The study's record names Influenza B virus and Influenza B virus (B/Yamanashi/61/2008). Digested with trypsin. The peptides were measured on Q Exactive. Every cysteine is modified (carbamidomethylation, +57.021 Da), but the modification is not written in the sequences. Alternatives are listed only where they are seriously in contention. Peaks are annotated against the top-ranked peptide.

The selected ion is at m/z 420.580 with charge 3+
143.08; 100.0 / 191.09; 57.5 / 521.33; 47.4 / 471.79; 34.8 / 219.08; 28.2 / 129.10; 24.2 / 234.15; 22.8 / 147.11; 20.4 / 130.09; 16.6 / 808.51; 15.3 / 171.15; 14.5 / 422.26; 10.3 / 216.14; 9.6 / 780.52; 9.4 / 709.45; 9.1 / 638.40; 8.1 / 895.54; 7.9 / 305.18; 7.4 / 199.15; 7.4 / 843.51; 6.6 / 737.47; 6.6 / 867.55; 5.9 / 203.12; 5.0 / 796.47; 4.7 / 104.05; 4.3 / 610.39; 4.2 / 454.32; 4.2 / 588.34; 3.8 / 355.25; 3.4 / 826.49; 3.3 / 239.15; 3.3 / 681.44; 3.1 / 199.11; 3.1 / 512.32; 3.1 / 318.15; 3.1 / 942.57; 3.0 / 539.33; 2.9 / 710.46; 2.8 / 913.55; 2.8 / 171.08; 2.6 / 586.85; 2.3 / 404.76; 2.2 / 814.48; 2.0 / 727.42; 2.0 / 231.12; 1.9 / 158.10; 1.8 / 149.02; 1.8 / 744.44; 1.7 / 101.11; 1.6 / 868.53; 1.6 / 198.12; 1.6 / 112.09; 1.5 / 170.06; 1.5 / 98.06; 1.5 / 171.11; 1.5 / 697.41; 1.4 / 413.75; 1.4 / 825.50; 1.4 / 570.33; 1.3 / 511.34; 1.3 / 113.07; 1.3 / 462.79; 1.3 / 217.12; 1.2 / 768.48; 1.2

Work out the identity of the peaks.
- 101.11: imm K
- 104.05: imm M
- 112.09: imm R-NH3
- 129.10: y1-H2O+
- 130.09: y1-NH3+
- 147.11: y1+
- 171.11: internal VA
- 171.15: internal VV-CO
- 191.09: a2+
- 199.15: internal VV
- 203.12: internal MV-CO
- 216.14: y2-H2O+
- 217.12: y2-NH3+
- 219.08: b2+
- 231.12: internal MV
- 234.15: y2+
- 305.18: y3+
- 318.15: b3+
- 355.25: internal VVR
- 413.75: y8-NH3++
- 422.26: y8++
- 454.32: internal VVVR
- 462.79: y9-H2O++
- 471.79: y9++
- 512.32: y10-H2O++
- 521.33: y10++
- 570.33: y6-H2O+
- 586.85: y11++
- 588.34: y6+
- 727.42: y7-NH3+
- 744.44: y7+
- 825.50: y8-H2O+
- 826.49: y8-NH3+
- 843.51: y8+
- 942.57: y9+

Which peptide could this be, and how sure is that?
SMVVVRPSVASK (prob. 99%)

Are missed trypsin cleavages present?
Missed sites: 0.

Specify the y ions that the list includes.
y1, y2, y3, y6, y7, y8, y9, y10 and y11.